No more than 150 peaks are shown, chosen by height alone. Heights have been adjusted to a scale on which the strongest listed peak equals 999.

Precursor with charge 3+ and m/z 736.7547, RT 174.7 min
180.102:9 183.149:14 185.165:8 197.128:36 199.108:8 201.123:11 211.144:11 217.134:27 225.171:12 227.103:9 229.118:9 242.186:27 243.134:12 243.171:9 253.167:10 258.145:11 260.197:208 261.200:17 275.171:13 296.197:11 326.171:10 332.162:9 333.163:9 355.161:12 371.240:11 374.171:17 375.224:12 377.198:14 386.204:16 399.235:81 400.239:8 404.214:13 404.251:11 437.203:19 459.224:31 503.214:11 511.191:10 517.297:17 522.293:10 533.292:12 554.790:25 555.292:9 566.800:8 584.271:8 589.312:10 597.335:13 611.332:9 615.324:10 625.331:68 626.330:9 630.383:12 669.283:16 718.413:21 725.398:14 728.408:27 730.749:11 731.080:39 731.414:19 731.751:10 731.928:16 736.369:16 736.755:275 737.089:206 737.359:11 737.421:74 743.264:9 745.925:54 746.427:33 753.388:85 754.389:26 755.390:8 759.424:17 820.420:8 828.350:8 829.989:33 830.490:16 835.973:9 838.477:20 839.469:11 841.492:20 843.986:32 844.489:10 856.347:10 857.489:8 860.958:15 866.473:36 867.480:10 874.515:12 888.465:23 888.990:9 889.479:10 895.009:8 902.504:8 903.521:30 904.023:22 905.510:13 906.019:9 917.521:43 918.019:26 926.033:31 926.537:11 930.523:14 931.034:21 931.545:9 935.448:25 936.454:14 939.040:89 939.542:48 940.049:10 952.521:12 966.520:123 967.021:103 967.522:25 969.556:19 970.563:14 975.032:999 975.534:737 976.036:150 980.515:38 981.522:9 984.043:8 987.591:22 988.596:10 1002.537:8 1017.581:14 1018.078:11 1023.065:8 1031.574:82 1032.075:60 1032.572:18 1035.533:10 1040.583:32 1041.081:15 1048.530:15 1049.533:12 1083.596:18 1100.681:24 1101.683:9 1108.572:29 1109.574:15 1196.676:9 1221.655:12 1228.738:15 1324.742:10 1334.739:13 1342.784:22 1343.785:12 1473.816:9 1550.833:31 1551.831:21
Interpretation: RIEPEQLNQLLRPVFDLK
Assignment confidence: near certain, 99%
Mods: none
Calculated mass: 2207.2426 Da
Bond coverage: 13 of 17
Source protein: Pyruvate, phosphate dikinase (ppd, Q8KBV0)
Protein positions: 389-406
Measured neutral mass: 2207.242 Da
Residues the ladder does not order: R1-E3, P4-E5, P13-V14
Assigned peaks: int PV 197.128 | int EP-CO 199.108 | int DL-CO 201.123 | int EP 227.103 | int DL 229.118 | y2-H2O 242.186 | int IE 243.134 | y2-NH3 243.171 | b2-NH3 253.167 | y2 260.197 | y2+i 261.200 | int PEQ 355.161 | a3 371.240 | y3 375.224 | b6^2 377.198 | b3 399.235 | b3+i 400.239 | int PVFD 459.224 | y4 522.293 | b9^2 554.790 | b9^2+i 555.292 | a5 597.335 | b10^2 611.332 | b5 625.331 | b5+i 626.330 | y6 718.413 | a6 725.398 | prec-H2O^3 730.749 | prec-NH3^3 731.080 | prec-NH3^3+i 731.414 | prec-NH3^3+2i 731.751 | prec^3 736.755 | prec^3+i 737.089 | prec^3+2i 737.421 | b12^2 745.925 | b12^2+i 746.427 | b6 753.388 | a7 838.477 | b14^2 843.986 | b14^2+i 844.489 | y7-NH3 857.489 | b7 866.473 | b7+i 867.480 | y7 874.515 | y15^2 905.510 | y15^2+i 906.019 | b15^2 917.521 | b15^2+i 918.019 | a8 952.521 | b16-NH3^2 966.520 | b16-NH3^2+i 967.021 | b16-NH3^2+2i 967.522 | b16^2 975.032 | b16^2+i 975.534 | b16^2+2i 976.036 | b8 980.515 | b8+i 981.522 | y8 987.591 | y8+i 988.596 | y17-H2O^2 1017.581 | y17-H2O^2+i 1018.078 | b17-NH3^2 1023.065 | b17^2 1031.574 | b17^2+i 1032.075 | b17^2+2i 1032.572 | y9 1100.681 | y9+i 1101.683 | b9 1108.572 | b9+i 1109.574 | b10 1221.655 | y10 1228.738 | b11 1334.739 | y11 1342.784 | y11+i 1343.785 | b12-NH3 1473.816
Another precursor seems to contribute: QFHDILMKVPLDNNDLIDTWEGTVK, 4+, precursor 736.12. Ions: y4 404.251 | y5 533.292 | b6 754.389 | y7 820.420 | y8 935.448 | y9 1048.530

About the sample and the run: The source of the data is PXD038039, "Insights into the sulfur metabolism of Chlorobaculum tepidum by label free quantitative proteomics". The sample was taken from Chlorobaculum tepidum TLS. Conditions of this sample: material: whole cell lysate; time: 40 hours post incubation. The peptides result from digestion with trypsin. Frag. method: HCD.